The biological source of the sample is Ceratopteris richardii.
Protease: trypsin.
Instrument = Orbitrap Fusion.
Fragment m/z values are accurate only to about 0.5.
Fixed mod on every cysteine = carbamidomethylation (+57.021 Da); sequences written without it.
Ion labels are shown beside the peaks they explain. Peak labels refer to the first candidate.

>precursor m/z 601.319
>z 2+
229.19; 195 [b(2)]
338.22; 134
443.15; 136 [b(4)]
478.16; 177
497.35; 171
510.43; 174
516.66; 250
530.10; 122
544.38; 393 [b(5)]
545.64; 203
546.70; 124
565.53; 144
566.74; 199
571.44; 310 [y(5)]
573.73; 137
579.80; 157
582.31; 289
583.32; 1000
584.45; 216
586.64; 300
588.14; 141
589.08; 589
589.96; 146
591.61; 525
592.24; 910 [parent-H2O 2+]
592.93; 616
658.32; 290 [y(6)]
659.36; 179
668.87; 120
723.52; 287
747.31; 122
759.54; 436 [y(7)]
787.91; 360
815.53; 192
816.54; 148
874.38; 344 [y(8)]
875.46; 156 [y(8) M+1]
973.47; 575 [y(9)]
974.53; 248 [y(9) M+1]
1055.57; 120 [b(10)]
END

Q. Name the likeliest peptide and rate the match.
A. IDVDTSPDLVK (prob. 99%)

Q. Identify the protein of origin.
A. Thioredoxin domain-containing protein (KP509_12G072100, A0A8T2TMP3), residues 123 to 133.